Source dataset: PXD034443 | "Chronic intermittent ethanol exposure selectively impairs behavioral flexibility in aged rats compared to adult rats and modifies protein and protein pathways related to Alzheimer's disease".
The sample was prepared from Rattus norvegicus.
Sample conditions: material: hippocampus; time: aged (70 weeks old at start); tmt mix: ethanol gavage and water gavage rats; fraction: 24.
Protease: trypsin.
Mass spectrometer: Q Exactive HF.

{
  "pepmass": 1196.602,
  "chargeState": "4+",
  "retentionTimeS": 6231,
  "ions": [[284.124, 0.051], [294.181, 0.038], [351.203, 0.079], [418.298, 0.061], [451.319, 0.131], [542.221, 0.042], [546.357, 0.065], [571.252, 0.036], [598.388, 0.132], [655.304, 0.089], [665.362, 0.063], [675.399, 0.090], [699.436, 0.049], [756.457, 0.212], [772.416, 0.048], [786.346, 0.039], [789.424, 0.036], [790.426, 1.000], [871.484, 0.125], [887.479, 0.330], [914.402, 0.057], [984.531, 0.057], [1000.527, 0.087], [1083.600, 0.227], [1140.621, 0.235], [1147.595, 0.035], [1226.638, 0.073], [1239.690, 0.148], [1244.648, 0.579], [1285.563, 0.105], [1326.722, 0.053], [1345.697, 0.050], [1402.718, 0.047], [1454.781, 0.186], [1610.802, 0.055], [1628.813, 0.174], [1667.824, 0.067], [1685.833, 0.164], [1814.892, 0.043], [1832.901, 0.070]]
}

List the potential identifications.
- (tmtpro)-LQEDPPVGVSGAPSENNIMQWNAVIFGPEGTPFEDGTFK(tmtpro), 0.99

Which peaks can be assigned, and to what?
* 284.124 = int(GPE)
* 294.181 = int(PPV)
* 351.203 = int(PPVG)
* 418.298 = b1
* 451.319 = y1
* 542.221 = int(PSENN)
* 546.357 = b2
* 598.388 = y2
* 655.304 = int(PSENNI)
* 675.399 = b3
* 699.436 = y3
* 756.457 = y4
* 772.416 = b4-H2O
* 790.426 = b4
* 871.484 = y5
* 887.479 = b5
* 984.531 = b6
* 1000.527 = y6
* 1083.600 = b7
* 1140.621 = b8
* 1147.595 = y7
* 1226.638 = y8-H2O
* 1239.690 = b9
* 1244.648 = y8
* 1326.722 = b10
* 1345.697 = y9
* 1402.718 = y10
* 1454.781 = b12
* 1610.802 = y12-H2O
* 1628.813 = y12
* 1667.824 = y13-H2O
* 1685.833 = y13
* 1814.892 = y14-H2O
* 1832.901 = y14

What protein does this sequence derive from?
Ubiquitin-conjugating enzyme E2 B (Ube2b, P63149), residues 16 to 54.

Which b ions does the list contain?
b1, b2, b3, b4, b5, b6, b7, b8, b9, b10 and b12.

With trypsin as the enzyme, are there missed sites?
None present.

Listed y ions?
y1, y2, y3, y4, y5, y6, y7, y8, y9, y10, y12, y13 and y14.